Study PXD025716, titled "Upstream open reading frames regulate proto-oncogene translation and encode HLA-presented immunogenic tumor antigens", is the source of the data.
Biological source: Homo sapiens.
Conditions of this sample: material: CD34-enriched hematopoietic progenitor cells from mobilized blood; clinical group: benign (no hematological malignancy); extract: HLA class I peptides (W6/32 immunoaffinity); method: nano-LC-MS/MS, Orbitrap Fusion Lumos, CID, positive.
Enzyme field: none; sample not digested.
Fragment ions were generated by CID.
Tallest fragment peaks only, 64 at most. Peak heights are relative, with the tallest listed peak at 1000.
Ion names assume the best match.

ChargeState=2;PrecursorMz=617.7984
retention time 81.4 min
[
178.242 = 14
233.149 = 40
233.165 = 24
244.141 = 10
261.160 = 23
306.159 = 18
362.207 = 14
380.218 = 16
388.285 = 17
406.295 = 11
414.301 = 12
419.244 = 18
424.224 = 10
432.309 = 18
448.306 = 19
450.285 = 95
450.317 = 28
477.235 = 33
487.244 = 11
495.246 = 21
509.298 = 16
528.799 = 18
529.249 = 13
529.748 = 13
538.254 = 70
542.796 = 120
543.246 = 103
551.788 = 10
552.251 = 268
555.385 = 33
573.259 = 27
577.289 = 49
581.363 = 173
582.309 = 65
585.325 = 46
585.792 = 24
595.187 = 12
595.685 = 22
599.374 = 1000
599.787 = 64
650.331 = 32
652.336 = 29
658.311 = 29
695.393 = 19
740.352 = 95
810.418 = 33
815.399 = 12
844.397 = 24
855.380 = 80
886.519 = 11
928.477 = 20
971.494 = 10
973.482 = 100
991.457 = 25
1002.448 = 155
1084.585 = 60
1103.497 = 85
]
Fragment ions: 233.149 is y2 +TL, 380.218 is y3 +F, 495.246 is y4 +D, 658.311 is y5 +Y, 844.397 is y6 +W, 991.457 is y7 +F, 244.141 is b2 +SR, 577.289 is b4 +FW, 740.352 is b5 +Y, 855.380 is b6 +D, 1002.448 is b7 +F, 1103.497 is b8 +T, 552.251 is b8²⁺, 362.207 is y3-H2O, 477.235 is y4-H2O, 543.246 is b8-H2O²⁺
First choice: SRFWYDFTL
Probability: 99%
Monoisotopic mass: 1233.5819 Da; Share of listed intensity explained: 31%; Bonds covered: 7 of 8; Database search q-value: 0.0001; Neutral mass: 1233.582 Da